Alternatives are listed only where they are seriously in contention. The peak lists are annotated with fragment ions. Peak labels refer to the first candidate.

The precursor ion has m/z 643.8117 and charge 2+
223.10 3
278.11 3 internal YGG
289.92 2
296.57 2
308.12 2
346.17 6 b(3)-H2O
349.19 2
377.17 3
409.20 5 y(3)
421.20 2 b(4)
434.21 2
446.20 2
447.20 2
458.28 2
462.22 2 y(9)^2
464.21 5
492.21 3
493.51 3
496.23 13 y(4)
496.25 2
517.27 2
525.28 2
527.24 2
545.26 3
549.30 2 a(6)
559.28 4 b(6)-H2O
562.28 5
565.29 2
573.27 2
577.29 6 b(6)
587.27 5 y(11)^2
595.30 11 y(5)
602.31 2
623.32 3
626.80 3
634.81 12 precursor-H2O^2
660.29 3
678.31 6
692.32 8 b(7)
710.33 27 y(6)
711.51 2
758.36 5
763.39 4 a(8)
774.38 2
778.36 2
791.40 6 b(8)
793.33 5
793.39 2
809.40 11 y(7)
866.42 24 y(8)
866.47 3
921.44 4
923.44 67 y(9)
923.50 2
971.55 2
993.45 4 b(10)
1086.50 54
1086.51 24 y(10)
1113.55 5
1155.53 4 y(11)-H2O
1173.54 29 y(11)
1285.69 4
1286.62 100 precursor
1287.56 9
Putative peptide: LSYGGVDVSDKF
Chance of being right: 0.99
PTMs: none | Formula: C58H87N13O20 | Error: -7.9 ppm | Matched intensity: 69% | Cleavages seen: 10 of 11 | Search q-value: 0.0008 | Termini: one end was not made by the enzyme | Order not shown by the fragments: K11-F12

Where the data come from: Proteolytic enzyme: trypsin. Mass spectrometer: timsTOF Pro. Fragmentation method: CID.